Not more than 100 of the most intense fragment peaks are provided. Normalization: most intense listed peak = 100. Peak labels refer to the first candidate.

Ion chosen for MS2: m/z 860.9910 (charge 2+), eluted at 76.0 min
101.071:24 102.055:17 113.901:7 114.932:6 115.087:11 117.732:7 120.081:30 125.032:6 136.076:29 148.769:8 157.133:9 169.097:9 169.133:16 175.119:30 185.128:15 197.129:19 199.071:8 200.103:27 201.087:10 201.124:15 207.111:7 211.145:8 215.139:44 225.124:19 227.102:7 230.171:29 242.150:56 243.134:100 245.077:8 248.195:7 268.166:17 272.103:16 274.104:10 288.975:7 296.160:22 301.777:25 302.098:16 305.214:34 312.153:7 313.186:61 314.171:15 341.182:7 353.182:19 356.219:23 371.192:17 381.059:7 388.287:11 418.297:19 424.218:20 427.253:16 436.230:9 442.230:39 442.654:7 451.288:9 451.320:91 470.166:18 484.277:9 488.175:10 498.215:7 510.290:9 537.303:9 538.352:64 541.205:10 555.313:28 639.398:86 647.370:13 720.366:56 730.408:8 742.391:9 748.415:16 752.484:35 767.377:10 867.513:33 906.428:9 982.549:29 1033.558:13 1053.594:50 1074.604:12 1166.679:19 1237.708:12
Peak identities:
mz,ion
243.134,b2
451.320,y1
639.398,y3
538.352,y2
313.186,int. IQA
215.139,a2
442.230,int. EIQA
752.484,y4
305.214,whole tag
867.513,y5
982.549,y6
555.313,b5
101.071,imm Q
356.219,b3
225.124,b2-H2O
353.182,int. EIQ-H2O
102.055,imm E
371.192,int. EIQ
302.098,int. ADD
1237.708,y9
484.277,b4
537.303,b5-H2O
Best candidate: LEIQAIADDITSK[TMTpro]
Probability: 99%
Alternative assignments: -
Modifications: a TMTpro tag on K13
Share of listed intensity explained: 48%
Bond coverage: 10 of 12
Protein match: Cytochrome b6 (petB, P56773)
Taxon: Arabidopsis thaliana
Measured neutral mass: 1719.967 Da
Residues the ladder does not order: L1-E2, I6-A7

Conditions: The specimen is from Arabidopsis thaliana. Sample details: material: seedlings; medium: MS solid medium. The peptides result from digestion with trypsin. Instrument = Q Exactive HF; fragmentation = HCD.